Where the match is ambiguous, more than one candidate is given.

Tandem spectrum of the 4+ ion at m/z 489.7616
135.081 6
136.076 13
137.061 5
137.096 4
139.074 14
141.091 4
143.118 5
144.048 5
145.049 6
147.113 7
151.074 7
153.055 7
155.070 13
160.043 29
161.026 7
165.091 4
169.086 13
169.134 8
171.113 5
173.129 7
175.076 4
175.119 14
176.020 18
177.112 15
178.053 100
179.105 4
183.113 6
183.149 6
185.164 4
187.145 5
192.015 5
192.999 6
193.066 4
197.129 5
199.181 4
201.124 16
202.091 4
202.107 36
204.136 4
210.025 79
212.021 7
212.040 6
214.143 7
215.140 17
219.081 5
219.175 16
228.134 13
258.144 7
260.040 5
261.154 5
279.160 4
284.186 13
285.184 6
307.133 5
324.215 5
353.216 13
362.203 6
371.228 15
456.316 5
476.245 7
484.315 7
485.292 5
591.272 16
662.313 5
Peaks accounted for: 147.113 (y1); 173.129 (a2); 183.113 (b2-H2O); 201.124 (b2); 204.136 (y2); 261.154 (y3); 353.216 (b4-H2O); 362.203 (y4); 371.228 (b4); 456.316 (a5); 476.245 (y5); 484.315 (b5); 591.272 (y6); 662.313 (y7)
Best hit: ISLGLPVGAVINC[Carbamidomethyl]ADNTGGK
Confidence: 0.99
Lower-ranked matches: none close
Modifications: carbamidomethylation on C13 | Error: +1.4 ppm | Cleavages seen: 10 of 19 | From protein: Large ribosomal subunit protein uL14 (rpl23.S, Q6GNH1) | Location: 16-35 | Protein's organism: Xenopus laevis | Stretches of unproven order: I1-S2, L3-G4, P6-C13

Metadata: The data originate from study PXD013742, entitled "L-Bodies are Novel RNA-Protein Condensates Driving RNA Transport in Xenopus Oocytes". Sample source (organism): Xenopus laevis. The sample: material: oocyte lysate, cross-linked, size-exclusion void-volume fractions; time: stage II oocyte; treatment: control IgG immunoprecipitation. Protease: trypsin. Instrument of acquisition: Q Exactive.